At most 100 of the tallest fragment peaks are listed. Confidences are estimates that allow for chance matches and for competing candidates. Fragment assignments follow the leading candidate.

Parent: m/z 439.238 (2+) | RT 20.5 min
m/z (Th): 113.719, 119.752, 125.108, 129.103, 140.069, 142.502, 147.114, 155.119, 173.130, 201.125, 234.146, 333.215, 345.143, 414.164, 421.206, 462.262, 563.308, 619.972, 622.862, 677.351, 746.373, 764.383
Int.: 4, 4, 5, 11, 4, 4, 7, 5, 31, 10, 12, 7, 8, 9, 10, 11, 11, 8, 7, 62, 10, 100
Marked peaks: {"y1 +K": 147.114, "y2 +S": 234.146, "y3 +V": 333.215, "y4 +E": 462.262, "y5 +T": 563.308, "y6 +N": 677.351, "y7 +S": 764.383, "b2 +LS": 201.125, "y1-H2O": 129.103, "y7-H2O": 746.373, "a2": 173.130, "int. NTE": 345.143}
Assignment: LSNTEVSK
Certainty: very high
Modified residues: none; Formula: C36H64N10O15; Explained intensity: 82%; Backbone bonds with an ion: 7 of 7; Protein match: Chondroitin sulfate synthase 3 (CHSY3, Q70JA7); Location: 434-441; Neutral mass: 876.461 Da; Residues the ladder does not order: none

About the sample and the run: The sample originates from Homo sapiens. Digested with trypsin. Fragmentation mode: HCD.